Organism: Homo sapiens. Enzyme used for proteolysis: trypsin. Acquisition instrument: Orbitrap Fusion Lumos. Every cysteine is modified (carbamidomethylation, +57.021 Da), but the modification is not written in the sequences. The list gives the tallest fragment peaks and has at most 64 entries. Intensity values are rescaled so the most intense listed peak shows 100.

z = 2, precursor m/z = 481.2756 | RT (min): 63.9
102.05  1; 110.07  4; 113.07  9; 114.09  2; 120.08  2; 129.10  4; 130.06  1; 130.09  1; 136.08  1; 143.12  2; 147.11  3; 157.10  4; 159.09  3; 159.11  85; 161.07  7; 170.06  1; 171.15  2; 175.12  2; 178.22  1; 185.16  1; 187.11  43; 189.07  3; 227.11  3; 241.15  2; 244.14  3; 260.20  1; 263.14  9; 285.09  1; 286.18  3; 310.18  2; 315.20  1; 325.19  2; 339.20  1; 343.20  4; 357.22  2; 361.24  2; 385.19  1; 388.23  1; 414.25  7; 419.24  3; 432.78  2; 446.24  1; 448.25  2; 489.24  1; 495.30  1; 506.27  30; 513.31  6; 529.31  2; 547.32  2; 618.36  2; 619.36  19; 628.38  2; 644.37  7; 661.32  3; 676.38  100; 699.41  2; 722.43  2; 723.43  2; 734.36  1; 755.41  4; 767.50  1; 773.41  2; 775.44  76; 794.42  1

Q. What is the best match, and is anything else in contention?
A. SVVGISRPF, almost certain, 99%

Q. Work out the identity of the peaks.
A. {"676.38": "y6", "159.11": "a2", "775.44": "y7", "187.11": "b2", "506.27": "y4", "619.36": "y5", "263.14": "y2", "414.25": "int GISR", "343.20": "b4", "129.10": "int VG-CO", "157.10": "int VG", "286.18": "b3", "419.24": "y3", "244.14": "int SR", "699.41": "b7", "325.19": "b4-H2O", "120.08": "immonium F", "310.18": "y5^2", "388.23": "y7^2", "489.24": "y4-NH3", "315.20": "a4"}